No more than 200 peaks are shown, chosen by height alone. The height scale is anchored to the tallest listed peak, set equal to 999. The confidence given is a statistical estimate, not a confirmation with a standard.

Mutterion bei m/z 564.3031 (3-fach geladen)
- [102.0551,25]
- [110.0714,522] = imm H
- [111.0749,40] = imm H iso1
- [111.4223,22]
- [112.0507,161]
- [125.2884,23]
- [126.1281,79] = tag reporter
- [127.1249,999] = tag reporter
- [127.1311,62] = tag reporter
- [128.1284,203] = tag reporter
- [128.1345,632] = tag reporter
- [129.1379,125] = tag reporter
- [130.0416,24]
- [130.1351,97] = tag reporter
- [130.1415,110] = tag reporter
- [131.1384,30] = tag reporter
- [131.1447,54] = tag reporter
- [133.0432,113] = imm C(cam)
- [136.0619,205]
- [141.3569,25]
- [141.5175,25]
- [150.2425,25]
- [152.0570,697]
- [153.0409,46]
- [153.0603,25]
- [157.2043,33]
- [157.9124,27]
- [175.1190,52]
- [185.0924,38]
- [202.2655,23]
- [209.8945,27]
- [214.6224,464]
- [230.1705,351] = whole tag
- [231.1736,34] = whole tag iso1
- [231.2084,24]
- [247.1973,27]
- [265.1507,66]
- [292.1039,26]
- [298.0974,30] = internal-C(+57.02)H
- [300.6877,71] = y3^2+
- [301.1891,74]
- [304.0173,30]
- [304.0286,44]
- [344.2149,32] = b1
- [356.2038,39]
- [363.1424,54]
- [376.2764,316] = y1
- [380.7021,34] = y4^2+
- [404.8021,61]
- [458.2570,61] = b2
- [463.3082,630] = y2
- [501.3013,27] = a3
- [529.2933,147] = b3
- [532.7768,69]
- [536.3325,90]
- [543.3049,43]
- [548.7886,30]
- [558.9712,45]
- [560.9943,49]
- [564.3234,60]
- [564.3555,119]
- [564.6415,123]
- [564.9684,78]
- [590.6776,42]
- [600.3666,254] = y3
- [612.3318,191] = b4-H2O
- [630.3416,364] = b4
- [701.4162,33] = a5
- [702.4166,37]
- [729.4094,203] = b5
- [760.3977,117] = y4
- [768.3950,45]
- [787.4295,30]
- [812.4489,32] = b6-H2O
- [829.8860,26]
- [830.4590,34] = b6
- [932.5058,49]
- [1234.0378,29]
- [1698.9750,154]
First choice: (+229.16)-NNATVTTC(+57.02)HSK(+229.16)
Est. probability: 99%
PTMs: a TMT 6/10/11-plex tag on the N-terminus, carbamidomethylation on C8 and a TMT 6/10/11-plex tag on K11; Mass error: +0.0 ppm; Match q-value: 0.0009; Protein match: C-1-tetrahydrofolate synthase, cytoplasmic (MTHFD1, P11586); Taxon: Homo sapiens; Neutral mass: 1689.887 Da; Cleavage: one end was not made by the enzyme; Order taken from the database: none

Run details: The sample under study is from Homo sapiens. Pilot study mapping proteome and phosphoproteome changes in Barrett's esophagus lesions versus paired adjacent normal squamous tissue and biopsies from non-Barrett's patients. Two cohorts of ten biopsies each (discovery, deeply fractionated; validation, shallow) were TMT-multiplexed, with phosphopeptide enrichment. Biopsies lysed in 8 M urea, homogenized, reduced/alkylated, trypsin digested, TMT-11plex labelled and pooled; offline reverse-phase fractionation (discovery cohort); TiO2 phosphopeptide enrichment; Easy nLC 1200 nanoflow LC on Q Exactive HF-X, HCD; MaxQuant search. Sample details: material: esophageal biopsy; multiplexed: Barrett's esophagus, paired adjacent normal and non-Barrett's control biopsies. Digest: trypsin. MS/MS acquired on Q Exactive HF-X. Processing: isotope clusters collapsed and converted to charge 1; other peaks left as measured.